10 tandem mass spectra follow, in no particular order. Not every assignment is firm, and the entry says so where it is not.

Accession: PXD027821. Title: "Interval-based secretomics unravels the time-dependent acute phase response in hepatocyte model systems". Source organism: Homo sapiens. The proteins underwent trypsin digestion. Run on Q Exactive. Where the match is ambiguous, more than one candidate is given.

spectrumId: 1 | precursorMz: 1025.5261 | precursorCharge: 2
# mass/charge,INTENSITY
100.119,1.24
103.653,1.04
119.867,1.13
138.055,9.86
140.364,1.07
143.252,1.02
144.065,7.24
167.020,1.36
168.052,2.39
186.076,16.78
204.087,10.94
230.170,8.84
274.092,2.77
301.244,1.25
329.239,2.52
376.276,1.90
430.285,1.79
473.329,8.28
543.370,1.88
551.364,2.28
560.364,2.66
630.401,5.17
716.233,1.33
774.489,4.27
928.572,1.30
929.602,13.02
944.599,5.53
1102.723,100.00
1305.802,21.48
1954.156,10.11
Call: unknown

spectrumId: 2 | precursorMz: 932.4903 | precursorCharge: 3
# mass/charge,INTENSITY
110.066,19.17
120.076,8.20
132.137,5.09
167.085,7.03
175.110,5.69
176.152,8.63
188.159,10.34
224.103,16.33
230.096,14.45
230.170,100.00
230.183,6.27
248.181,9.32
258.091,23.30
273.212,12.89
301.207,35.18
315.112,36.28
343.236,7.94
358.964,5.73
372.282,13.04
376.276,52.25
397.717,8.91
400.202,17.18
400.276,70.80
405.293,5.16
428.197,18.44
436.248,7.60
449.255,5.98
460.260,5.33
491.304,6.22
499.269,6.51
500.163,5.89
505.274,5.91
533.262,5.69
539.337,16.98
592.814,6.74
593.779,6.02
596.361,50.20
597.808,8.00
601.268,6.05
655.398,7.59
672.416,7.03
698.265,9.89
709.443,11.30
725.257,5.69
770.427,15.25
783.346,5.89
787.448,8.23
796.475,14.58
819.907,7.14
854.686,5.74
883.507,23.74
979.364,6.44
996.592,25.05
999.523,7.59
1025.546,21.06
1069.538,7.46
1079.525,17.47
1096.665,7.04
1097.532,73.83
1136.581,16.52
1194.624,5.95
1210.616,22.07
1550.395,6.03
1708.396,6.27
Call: no peptide assigned

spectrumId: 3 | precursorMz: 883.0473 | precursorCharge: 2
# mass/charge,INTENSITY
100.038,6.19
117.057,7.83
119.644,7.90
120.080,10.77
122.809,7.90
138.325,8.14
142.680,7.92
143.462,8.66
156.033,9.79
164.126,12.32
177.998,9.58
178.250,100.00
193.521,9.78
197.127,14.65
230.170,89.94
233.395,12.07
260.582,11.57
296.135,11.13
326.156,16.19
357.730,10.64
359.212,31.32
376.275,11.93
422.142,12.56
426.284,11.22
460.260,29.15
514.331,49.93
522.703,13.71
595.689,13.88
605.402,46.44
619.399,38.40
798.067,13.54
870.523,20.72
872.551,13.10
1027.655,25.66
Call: unidentified

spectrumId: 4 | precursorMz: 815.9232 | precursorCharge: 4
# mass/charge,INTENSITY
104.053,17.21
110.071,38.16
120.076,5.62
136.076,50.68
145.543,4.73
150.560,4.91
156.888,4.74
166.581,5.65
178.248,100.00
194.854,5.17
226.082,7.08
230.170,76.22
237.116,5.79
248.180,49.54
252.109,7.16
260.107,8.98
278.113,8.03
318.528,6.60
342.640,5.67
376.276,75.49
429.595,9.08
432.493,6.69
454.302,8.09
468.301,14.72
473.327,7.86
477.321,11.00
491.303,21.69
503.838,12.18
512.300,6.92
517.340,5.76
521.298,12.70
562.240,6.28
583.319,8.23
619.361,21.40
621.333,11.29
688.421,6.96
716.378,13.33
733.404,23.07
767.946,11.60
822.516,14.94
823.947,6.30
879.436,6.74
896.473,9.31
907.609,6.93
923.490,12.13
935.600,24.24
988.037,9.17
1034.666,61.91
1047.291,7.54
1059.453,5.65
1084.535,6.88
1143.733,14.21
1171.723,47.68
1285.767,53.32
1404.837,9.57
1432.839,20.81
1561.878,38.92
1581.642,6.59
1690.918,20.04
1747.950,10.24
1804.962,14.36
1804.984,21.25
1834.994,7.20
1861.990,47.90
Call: not identified

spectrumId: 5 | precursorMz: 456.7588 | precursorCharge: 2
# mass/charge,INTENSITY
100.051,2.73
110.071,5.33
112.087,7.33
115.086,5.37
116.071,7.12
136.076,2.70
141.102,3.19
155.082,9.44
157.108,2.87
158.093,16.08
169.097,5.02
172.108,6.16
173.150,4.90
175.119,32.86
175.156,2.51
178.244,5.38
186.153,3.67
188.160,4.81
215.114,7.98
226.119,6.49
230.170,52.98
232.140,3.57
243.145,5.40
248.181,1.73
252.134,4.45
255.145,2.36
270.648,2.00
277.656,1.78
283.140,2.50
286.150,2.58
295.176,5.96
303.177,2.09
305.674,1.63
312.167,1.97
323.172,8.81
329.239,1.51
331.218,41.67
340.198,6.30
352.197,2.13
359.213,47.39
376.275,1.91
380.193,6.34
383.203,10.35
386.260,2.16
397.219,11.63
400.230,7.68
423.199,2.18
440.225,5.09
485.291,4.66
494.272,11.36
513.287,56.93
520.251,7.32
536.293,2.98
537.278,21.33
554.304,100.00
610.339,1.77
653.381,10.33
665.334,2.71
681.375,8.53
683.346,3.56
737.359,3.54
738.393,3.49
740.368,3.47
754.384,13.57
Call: (+229.16)-EPGPAGR
Estimated confidence: 0.65
Alternatives: something unlisted [0.35]
Peak identities:
175.119 → y1+
232.140 → y2+
303.177 → y3+
400.230 → y4+
554.304 → y6+
277.656 → y6++
359.213 → b1+
513.287 → b3+
610.339 → b4+
681.375 → b5+
738.393 → b6+
157.108 → y1-H2O+
158.093 → y1-NH3+
215.114 → y2-NH3+
286.150 → y3-NH3+
383.203 → y4-NH3+
440.225 → y5-NH3+
537.278 → y6-NH3+
331.218 → a1+
485.291 → a3+
653.381 → a5+
141.102 → internal-PA-CO
155.082 → internal-PG
169.097 → internal-PA
226.119 → internal-GPA
252.134 → internal-PGP
283.140 → internal-GPAG
323.172 → internal-PGPA
380.193 → internal-PGPAG
112.087 → Imm-R-NH3
230.170 → tag ion

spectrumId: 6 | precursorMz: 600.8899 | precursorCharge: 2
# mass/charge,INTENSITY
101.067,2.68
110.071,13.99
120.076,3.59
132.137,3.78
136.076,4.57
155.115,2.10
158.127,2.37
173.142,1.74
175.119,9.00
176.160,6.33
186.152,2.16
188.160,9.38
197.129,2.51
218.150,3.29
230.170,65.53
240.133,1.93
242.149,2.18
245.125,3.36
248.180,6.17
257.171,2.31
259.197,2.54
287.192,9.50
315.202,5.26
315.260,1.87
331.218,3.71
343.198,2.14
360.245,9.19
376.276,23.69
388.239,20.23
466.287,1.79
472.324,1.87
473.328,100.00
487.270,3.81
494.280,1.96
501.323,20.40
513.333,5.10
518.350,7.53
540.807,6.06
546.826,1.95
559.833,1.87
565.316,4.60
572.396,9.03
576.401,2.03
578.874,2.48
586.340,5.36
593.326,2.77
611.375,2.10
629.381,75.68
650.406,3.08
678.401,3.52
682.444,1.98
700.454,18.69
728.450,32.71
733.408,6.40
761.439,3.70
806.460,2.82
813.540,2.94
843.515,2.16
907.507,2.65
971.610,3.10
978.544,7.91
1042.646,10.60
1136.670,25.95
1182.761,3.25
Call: (+229.16)-GTLQVPK(+229.16)
Estimated confidence: 0.85
Alternatives: something unlisted [0.15]
Monoisotopic mass: 1199.7644 Da
Precursor mass error: +0.7 ppm
Cleavages seen: 6 of 6
Peak identities:
376.276 → y1+
473.328 → y2+
572.396 → y3+
700.454 → y4+
813.540 → y5+
287.192 → b1+
388.239 → b2+
501.323 → b3+
629.381 → b4+
728.450 → b5+
682.444 → y4-H2O+
611.375 → b4-H2O+
259.197 → a1+
360.245 → a2+
197.129 → internal-VP
242.149 → internal-LQ
343.198 → internal-TLQ
230.170 → tag ion

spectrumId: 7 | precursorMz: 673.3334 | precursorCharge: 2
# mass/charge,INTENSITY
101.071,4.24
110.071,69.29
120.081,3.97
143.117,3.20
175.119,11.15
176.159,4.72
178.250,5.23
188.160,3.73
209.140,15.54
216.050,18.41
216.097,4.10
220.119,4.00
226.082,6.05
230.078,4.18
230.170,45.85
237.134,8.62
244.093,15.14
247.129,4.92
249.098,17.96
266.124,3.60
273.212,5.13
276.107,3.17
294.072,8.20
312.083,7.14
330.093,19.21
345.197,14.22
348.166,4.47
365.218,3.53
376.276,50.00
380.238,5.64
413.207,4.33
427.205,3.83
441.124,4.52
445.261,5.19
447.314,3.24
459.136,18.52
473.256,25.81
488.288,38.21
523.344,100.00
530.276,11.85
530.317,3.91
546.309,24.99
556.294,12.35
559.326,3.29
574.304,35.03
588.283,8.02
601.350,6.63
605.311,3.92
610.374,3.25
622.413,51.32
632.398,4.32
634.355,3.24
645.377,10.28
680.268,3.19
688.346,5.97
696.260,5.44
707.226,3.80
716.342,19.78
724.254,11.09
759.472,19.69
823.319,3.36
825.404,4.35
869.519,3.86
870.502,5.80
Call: not identified

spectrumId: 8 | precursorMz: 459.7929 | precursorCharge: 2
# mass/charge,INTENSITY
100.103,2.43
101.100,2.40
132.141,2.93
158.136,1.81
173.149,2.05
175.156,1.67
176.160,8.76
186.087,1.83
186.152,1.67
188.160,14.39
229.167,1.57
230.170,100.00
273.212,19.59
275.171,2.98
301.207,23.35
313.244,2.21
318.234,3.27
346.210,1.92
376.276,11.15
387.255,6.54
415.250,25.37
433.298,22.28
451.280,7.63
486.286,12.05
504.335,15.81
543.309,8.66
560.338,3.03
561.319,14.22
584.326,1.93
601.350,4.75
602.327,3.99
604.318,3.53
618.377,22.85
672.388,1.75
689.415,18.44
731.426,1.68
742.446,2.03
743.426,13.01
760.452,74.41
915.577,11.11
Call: unidentified

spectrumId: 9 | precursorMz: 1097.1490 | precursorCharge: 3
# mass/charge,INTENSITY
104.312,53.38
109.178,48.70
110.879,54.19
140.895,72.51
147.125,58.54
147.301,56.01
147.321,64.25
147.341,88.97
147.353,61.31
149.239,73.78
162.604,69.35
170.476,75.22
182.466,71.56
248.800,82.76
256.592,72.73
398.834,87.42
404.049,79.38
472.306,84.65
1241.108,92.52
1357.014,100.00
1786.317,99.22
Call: not identified

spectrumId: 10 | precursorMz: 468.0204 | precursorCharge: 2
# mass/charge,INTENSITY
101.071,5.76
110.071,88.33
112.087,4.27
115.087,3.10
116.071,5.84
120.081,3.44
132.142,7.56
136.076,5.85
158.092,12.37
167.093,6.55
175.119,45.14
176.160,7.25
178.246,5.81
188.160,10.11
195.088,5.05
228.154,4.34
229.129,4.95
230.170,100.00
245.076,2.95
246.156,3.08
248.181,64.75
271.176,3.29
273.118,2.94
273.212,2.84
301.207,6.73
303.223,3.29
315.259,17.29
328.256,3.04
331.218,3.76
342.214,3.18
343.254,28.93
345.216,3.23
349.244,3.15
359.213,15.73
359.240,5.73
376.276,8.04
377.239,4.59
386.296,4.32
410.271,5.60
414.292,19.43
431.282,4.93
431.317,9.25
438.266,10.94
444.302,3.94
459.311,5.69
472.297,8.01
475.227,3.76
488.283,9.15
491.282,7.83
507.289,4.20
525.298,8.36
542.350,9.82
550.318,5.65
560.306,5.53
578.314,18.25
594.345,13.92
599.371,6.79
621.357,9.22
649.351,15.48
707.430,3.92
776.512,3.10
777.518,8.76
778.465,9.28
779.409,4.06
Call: not identified